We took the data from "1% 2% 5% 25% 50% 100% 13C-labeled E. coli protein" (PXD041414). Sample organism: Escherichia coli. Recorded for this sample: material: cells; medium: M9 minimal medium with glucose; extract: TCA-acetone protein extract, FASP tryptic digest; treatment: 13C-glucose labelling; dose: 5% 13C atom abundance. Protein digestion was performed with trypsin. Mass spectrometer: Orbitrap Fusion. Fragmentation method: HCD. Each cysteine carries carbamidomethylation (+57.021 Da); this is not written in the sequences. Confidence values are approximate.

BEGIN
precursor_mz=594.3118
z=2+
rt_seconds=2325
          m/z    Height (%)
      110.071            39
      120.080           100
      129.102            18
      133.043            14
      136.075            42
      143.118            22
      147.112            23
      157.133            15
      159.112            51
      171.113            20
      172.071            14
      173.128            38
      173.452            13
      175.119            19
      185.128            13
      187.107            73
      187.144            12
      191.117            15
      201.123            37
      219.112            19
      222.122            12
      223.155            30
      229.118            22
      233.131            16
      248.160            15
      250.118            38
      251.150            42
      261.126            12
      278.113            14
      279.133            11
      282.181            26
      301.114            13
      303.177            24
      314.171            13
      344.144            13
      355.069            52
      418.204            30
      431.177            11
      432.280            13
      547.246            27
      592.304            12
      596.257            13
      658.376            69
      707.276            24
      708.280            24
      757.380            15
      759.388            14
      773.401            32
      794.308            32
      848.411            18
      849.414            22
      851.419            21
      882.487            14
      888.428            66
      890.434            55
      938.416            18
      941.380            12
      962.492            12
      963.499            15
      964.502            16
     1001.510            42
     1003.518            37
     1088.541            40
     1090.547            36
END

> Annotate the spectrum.
147.11 → y1 +K
248.16 → y2 +T
432.28 → y4 +AL
658.38 → y6 +PE
773.40 → y7 +D
888.43 → y8 +D
1001.51 → y9 +L
1088.54 → y10 +S
187.11 → b2 +VS
129.10 → y1-18
282.18 → b3-18
159.11 → a2
314.17 → int EAL
344.14 → int LDD
431.18 → int SLDD

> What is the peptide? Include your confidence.
* VSLDDPEALTK	99%